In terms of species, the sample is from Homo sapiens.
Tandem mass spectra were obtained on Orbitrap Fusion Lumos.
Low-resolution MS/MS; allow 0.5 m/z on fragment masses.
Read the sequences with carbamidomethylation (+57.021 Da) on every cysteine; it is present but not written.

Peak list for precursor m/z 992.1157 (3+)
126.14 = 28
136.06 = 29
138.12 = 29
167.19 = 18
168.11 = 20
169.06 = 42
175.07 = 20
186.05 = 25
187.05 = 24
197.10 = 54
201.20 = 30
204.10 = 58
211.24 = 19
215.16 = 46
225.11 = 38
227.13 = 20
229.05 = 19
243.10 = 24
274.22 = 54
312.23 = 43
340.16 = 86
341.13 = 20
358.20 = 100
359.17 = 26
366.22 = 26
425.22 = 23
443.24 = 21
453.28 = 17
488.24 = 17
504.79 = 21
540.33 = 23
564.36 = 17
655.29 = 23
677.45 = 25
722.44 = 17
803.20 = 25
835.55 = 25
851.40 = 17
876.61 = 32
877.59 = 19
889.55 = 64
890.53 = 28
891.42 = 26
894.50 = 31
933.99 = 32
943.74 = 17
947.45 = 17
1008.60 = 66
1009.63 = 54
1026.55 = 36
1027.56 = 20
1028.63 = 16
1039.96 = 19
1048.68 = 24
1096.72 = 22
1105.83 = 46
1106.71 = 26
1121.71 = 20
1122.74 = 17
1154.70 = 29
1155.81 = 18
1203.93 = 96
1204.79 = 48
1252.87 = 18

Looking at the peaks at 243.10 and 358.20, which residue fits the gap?
The difference is 115.10, which corresponds to aspartate (D), residue mass 115.03.

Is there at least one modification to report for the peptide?
Yes (phosphorylation on S12).

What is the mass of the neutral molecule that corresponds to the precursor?
It comes to 2973.325 Da, via (m/z − 1.00728) × 3.

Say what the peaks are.
y1 +R at 175.07 | y4 +FQN at 564.36 | y5 +L at 677.45 | y7 +PD at 889.55 | y8 +H at 1026.55 | y19++ at 1154.70 | y21++ +PV at 1252.87 | y21+++ at 835.55 | b2 +EL at 243.10 | b3 +D at 358.20 | y15-H3PO4++ at 876.61 | y16-H3PO4++ at 933.99 | y19-H3PO4++ at 1105.83 | b2-H2O at 225.11 | b3-H2O at 340.16 | b4-H2O at 453.28 | a2 at 215.16 | a4 at 443.24 | a5 at 540.33 | y20++ or y21-H3PO4++ at 1203.93 | b3 M+1 at 359.17 | y7 M+1 at 890.53 | y8 M+1 at 1027.56

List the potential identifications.
ELDLPVDLDDIS[+79.9663]EADLDHPDLFQNR
Conf.: 99%
Lower-ranked matches: none close

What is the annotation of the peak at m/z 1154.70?
Assignment for m/z 1154.70: y19++, i.e. the last 19 residues (DLDDISEADLDHPDLFQNR), charge 2+.

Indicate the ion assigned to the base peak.
At m/z 358.20: b3, corresponding to the first 3 residues (ELD), charge 1+.